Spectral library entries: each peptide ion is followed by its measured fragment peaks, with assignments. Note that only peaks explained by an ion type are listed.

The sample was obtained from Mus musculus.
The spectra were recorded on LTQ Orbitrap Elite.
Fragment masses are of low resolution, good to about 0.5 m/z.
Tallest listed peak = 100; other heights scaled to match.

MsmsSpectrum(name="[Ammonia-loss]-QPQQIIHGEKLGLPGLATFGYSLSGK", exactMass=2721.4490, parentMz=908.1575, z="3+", mass=np.array([578.33, 649.38, 711.56, 828.48, 858.39, 882.78, 959.69, 960.63, 1014.67, 1015.69, 1016.92, 1030.61, 1031.61, 1143.74, 1160.24, 1200.76, 1297.85, 1298.82, 1425.87, 1426.85]), h=np.array([23.8, 34.5, 18.7, 12.3, 12.4, 16.2, 19.1, 11.1, 38.0, 24.5, 31.7, 38.0, 14.7, 11.7, 11.0, 13.9, 100.0, 50.0, 30.2, 25.0]), annotation=["b5", "y13^2", "y7", "b7", "y8", "b17^2", "y9", "y9+i", "b9", "b9+i", "y20^2", "y10", "y10+i", "y11", "b22^2", "y12", "y13", "y13+i", "b13", "b13+i"])
Confidence: 0.99

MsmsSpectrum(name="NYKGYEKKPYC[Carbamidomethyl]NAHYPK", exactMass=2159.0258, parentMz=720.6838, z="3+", mass=np.array([226.07, 244.08, 250.02, 278.11, 407.35, 506.19, 575.26, 628.55, 639.65, 682.81, 703.64, 712.28, 767.77, 849.55, 942.46, 949.98, 958.94, 1011.72, 1149.59, 1150.65]), h=np.array([10.1, 20.4, 14.3, 13.0, 10.8, 14.0, 10.3, 74.8, 25.8, 23.8, 100.0, 90.6, 9.3, 11.4, 83.1, 8.7, 77.8, 14.4, 26.9, 24.8]), annotation=["y2-H2O", "y2", "a2", "b2", "y3", "b8^2", "y9^2", "y15^3", "y10^2 or b15^3", "y16^3", "y11^2", "y6-NH3", "y12^2", "y13^2", "y15^2", "b15-H2O^2", "b15^2", "b8", "y9", "y9+i"])
Confidence: 0.99